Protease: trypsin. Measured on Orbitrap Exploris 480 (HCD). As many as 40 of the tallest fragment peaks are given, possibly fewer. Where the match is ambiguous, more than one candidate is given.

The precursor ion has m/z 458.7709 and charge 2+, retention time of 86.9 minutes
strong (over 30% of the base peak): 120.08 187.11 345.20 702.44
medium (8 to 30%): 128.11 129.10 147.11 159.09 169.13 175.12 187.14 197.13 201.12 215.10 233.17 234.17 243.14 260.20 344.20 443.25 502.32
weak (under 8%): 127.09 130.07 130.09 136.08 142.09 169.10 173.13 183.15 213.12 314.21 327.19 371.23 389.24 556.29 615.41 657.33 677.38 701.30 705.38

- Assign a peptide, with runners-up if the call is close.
  DVSILELK
Match probability: 0.99
Competing matches: none found

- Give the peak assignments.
  y1-H2O+ = 129.10, y1-NH3+ = 130.09, y1+ = 147.11, a2+ = 187.11, b2+ = 215.10, y2+ = 260.20, int(SIL) = 314.21, y3-H2O+ = 371.23, y3+ = 389.24, int(SILE) = 443.25, y4+ = 502.32, y5+ = 615.41, y6+ = 702.44

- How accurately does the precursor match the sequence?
  Expected m/z 458.7711; deviation -0.5 ppm.